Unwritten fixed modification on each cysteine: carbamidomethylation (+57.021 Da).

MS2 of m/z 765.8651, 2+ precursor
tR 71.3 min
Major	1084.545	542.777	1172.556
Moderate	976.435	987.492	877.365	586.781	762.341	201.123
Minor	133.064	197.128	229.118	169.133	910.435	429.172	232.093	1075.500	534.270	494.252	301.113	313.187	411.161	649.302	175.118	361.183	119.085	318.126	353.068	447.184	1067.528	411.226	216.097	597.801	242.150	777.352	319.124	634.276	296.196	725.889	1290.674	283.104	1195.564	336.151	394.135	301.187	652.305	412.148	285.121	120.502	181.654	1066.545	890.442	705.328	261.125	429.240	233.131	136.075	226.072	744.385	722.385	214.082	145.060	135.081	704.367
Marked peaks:
175.12,y1
534.27,y4
649.30,y5
777.35,y6
890.44,y7
987.49,y8
494.25,y8^2
1084.55,y9
542.78,y9^2
145.06,b2
232.09,b3
319.12,b4
447.18,b5
1066.55,y9-H2O
1067.53,y9-NH3
1195.56,y10-NH3
597.80,y10-H2O^2
214.08,b3-H2O
301.11,b4-H2O
429.17,b5-H2O
201.12,internal-ID-CO
216.10,internal-SQ
229.12,internal-ID
242.15,internal-LQ
Possible peptides:
1. SGSSQPPLQDMIDR (99%)
Mods: none
Elemental formula: C62H103N19O24S
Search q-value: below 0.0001
Source protein: Probable fatty oxidation protein FadB (fadB, O53872)
Position in protein: 625-638
Residues the ladder does not order: S1-G2, M11-D13

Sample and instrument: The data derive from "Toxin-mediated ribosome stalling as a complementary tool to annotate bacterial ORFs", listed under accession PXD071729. Organism(s): Mycobacterium tuberculosis H37Rv. Protein cleavage by trypsin. Recorded on Orbitrap Eclipse.